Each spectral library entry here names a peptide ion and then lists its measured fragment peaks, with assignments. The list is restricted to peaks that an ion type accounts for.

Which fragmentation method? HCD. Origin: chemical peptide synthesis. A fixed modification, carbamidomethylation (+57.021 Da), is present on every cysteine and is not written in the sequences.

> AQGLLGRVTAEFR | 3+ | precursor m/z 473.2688
609.851;100 [y11++]
524.798;29 [y9++]
665.367;29 [y12-NH3++]
468.256;26 [y8++]
322.187;22 [y2]
183.077;21 [b2-NH3]
175.119;21 [y1]
120.081;18 [imm. F]
200.103;17 [b2]
918.478;15 [y8-NH3]
623.314;14 [y5]
722.384;12 [y6]
581.341;12 [y10++]
143.118;11 [internal GL-CO]
257.124;9 [b3]
171.113;8 [internal GL]
158.092;7 [y1-NH3]
522.269;7 [y4]
305.160;7 [y2-NH3]
199.180;7 [internal LL-CO]
1031.564;6 [y9-NH3]
201.124;5 [internal VT]
601.343;5 [y11-NH3++]
673.877;4 [y12++]
112.087;4 [imm. R-NH3]
451.228;4 [y3]
431.232;4 [y7-NH3++]
389.238;3 [b8-H2O++]
227.176;3 [internal LL]
173.129;3 [internal VT-CO]
172.108;3 [a2]
600.847;3 [y11-H2O++]
ID confidence: confident, 99%

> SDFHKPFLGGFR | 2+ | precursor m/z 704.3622
793.436;100 [y7]
603.333;58 [y10++]
615.288;45 [b5]
487.194;23 [b4]
695.356;23 [p-H2O++]
921.531;23 [y8]
529.799;17 [y9++]
459.199;11 [a4]
285.135;7 [internal FH]
413.230;7 [internal FHK]
266.161;6 [internal HK]
110.071;5 [imm. H]
436.231;3 [y4]
1058.589;3 [y9]
175.118;2 [y1]
972.493;2 [b8]
461.268;2 [y8++]
597.278;2 [b5-H2O]
660.848;1 [y11++]
120.081;1 [imm. F]
549.314;1 [y5]
1233.597;1 [b11]
ID confidence: confident, 99%

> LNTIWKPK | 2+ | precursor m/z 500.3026
129.102;100 [y1-H2O]
558.341;35 [y4]
772.471;32 [y6]
244.165;31 [y2]
228.134;29 [b2]
147.113;24 [y1]
671.425;15 [y5]
329.182;14 [b3]
130.086;14 [y1-NH3]
211.107;13 [b2-NH3]
886.517;13 [y7]
443.762;12 [y7++]
372.260;11 [y3]
311.170;11 [b3-H2O]
434.757;10 [y7-H2O++]
159.091;9 [imm. W]
200.139;7 [a2]
435.250;6 [y7-NH3++]
226.154;6 [y2-H2O]
401.219;6 [internal TIW]
868.499;5 [y7-H2O]
869.482;5 [y7-NH3]
ID confidence: confident, 99%

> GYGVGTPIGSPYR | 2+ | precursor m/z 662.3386
789.426;100 [y7]
947.495;61 [y9]
278.114;41 [b3]
193.097;34 [a2]
221.092;29 [b2]
579.289;27 [y5]
129.102;21 [internal GV-CO]
136.076;18 [imm. Y]
418.212;16 [y3-NH3]
929.483;13 [y9-H2O]
1103.583;12 [y11]
435.235;11 [y3]
692.373;11 [y6]
349.187;9 [a4]
890.474;9 [y8]
772.403;9 [y7-NH3]
175.119;8 [y1]
517.241;8 [b6-H2O]
465.246;8 [y9-H2O++]
183.149;8 [internal PI-CO]
395.217;7 [y7++]
771.415;5 [y7-H2O]
522.266;5 [y4]
157.097;5 [internal GV]
1085.574;5 [y11-H2O]
1046.563;4 [y10]
355.197;4 [internal VGTP]
159.077;4 [internal GT]
211.145;3 [internal PI]
261.123;3 [internal PY]
562.264;3 [y5-NH3]
377.182;2 [b4]
321.155;2 [y2-NH3]
315.168;2 [internal GVGT]
233.128;2 [internal PY-CO]
505.240;2 [y4-NH3]
214.119;2 [internal GVG]
436.733;2 [y8-H2O++]
ID confidence: confident, 99%